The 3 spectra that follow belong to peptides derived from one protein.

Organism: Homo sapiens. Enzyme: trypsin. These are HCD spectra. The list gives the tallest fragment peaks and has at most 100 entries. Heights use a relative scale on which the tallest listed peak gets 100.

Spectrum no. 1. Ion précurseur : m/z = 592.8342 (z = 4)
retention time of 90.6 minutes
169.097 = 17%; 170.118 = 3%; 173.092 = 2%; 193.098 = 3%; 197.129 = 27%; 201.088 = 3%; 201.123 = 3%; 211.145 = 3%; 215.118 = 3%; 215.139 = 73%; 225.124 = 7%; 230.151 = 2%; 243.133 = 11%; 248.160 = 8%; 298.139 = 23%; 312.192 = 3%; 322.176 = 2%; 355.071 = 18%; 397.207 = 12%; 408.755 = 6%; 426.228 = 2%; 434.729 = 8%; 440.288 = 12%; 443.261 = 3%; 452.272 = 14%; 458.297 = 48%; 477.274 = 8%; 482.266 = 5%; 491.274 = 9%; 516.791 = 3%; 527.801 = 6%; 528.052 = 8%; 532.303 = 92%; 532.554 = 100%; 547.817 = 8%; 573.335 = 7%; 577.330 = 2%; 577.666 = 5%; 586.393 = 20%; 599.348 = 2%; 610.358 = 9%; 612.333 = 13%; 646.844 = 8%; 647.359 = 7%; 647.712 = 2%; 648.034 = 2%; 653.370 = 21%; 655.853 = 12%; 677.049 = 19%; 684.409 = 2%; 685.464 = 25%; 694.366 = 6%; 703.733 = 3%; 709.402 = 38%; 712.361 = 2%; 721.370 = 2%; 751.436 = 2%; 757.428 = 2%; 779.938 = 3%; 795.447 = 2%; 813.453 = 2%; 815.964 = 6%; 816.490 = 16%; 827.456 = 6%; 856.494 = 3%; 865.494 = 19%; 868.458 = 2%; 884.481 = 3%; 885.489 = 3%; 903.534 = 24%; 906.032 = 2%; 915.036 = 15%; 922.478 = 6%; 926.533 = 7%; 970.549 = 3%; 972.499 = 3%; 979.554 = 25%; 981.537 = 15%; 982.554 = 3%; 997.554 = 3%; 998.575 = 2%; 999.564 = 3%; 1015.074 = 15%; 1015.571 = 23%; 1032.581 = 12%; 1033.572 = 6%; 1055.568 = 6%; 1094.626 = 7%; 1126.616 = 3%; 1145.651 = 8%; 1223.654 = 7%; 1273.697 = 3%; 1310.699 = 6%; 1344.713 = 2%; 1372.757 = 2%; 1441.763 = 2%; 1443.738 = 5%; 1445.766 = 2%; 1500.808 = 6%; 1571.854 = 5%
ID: ELPAEVVERSILESMVKPLTK (confidence 0.99)
Fragment matches: y_2 248.16, y_4 458.30, y_5 586.39, y_6 685.46, y_7 816.49, y_7++ 408.76, y_8 903.53, y_8++ 452.27, y_9 1032.58, y_9++ 516.79, y_10 1145.65, y_10++ 573.34, y_13++ 751.44, y_14++ 815.96, y_15++ 865.49, y_15+++ 577.33, y_16++ 915.04, y_16+++ 610.36, y_17++ 979.55, y_17+++ 653.37, y_18++ 1015.07, y_18+++ 677.05, y_19+++ 709.40, y_19++++ 532.30, b_2 243.13, b_11 1223.65, b_11++ 612.33, y_2-H2O 230.15, y_4-H2O 440.29, y_8-H2O++ 443.26, y_15-H2O++ 856.49, y_16-H2O++ 906.03, y_17-H2O++ 970.55, b_2-H2O 225.12, b_3-H2O 322.18, a_2 215.14, a_3 312.19, int. PA 169.10, int. AE-CO 173.09, int. AE 201.09, int. SI 201.12, int. LP 211.15, int. PAE 298.14, int. PAEV 397.21, y_19++++ isotope 532.55, y_15+++ isotope 577.67, y_18++ isotope 1015.57

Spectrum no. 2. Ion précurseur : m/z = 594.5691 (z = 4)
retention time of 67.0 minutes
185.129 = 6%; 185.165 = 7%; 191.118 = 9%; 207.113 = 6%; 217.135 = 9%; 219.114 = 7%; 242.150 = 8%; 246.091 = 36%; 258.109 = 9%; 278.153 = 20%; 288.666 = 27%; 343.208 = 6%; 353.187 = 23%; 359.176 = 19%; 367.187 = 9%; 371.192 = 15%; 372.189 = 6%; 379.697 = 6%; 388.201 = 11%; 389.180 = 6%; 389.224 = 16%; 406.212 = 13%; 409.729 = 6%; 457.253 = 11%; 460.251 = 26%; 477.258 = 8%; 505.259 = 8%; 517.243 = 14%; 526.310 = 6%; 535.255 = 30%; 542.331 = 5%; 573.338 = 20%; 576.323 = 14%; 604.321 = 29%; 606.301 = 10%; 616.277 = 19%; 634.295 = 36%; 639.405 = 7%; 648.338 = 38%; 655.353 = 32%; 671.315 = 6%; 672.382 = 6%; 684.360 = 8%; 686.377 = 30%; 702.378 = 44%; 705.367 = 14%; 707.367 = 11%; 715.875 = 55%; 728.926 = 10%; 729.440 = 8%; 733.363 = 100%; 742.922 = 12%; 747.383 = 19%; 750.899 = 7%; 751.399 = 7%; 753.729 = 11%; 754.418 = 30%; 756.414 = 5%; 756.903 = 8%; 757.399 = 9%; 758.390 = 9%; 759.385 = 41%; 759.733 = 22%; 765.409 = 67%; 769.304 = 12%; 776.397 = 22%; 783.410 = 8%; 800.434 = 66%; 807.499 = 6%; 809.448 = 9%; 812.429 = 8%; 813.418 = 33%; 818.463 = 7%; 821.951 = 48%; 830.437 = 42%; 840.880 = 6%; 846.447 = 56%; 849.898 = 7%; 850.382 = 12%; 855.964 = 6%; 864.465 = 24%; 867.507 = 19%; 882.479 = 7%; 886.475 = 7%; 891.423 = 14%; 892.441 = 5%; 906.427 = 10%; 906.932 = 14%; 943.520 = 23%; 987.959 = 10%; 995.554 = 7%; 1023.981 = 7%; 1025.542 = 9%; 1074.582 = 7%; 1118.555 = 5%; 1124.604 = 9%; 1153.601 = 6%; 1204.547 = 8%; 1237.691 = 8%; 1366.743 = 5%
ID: VSRNFELVGRVNLDQLEQMK (confidence 0.99)
Fragment matches: y_2 278.15, y_3 406.21, y_4 535.26, y_5 648.34, y_6 776.40, y_7 891.42, y_9 1118.56, y_12++ 715.88, y_13++ 765.41, y_14++ 821.95, y_15++ 886.48, b_3 343.21, b_4 457.25, b_5 604.32, b_6 733.36, b_6++ 367.19, b_7 846.45, b_12++ 686.38, b_13++ 742.92, b_14++ 800.43, b_15++ 864.47, y_3-H2O 388.20, y_4-H2O 517.24, y_6-H2O 758.39, y_6-H2O++ 379.70, y_12-NH3++ 707.37, y_13-NH3++ 756.90, a_5 576.32, a_6 705.37, int. QL 242.15, int. EQ 258.11, int. QLE 371.19, y_13-NH3++ isotope 757.40

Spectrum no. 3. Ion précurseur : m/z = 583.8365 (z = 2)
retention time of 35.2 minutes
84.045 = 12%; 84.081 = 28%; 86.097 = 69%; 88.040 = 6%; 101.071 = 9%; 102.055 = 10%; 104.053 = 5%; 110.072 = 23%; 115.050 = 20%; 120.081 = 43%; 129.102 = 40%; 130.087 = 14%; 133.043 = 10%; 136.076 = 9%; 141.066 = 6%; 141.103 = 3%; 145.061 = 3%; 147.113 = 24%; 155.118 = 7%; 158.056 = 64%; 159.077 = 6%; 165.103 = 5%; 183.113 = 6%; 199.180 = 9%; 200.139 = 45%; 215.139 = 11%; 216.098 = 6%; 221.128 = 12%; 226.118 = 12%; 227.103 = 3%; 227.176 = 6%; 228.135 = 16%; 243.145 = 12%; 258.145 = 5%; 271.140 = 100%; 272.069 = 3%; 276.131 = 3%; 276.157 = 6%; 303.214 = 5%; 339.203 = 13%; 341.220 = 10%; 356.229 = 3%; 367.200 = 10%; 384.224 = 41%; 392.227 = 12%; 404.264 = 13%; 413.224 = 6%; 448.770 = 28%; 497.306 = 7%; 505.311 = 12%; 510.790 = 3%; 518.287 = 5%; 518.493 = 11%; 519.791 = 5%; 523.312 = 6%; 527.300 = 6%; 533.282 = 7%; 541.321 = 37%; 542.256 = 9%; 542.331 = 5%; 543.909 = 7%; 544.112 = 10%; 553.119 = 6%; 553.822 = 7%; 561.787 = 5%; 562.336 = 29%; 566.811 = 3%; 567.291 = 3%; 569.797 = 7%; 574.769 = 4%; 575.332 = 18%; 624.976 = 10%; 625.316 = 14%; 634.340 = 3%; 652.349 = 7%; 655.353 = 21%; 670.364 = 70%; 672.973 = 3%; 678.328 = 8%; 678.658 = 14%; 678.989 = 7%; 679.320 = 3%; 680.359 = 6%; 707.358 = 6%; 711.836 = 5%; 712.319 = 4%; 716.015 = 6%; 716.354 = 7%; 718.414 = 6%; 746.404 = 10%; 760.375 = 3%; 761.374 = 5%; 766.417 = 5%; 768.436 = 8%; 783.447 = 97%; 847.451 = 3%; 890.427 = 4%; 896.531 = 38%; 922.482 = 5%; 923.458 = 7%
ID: [+43.0058]-NLLIEHTRK (confidence 0.99)
Fragment matches: y_1 147.11, y_2 303.21, y_3 404.26, y_4 541.32, y_5 670.36, y_6 783.45, y_6++ 392.23, y_7 896.53, y_7++ 448.77, y_8++ 505.31, b_1 158.06, b_2 271.14, b_3 384.22, b_4 497.31, y_1-H2O 129.10, y_1-NH3 130.09, y_4-H2O 523.31, y_5-H2O 652.35, y_6-NH3 766.42, b_3-NH3 367.20, a_2 243.15, a_3 356.23, int. LL-CO 199.18, int. LL 227.18, imm E-H2O 84.05, imm K-NH3 84.08, imm L/I 86.10, imm E 102.06, imm H 110.07

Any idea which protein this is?
Zinc finger protein 462 (ZNF462, Q96JM2).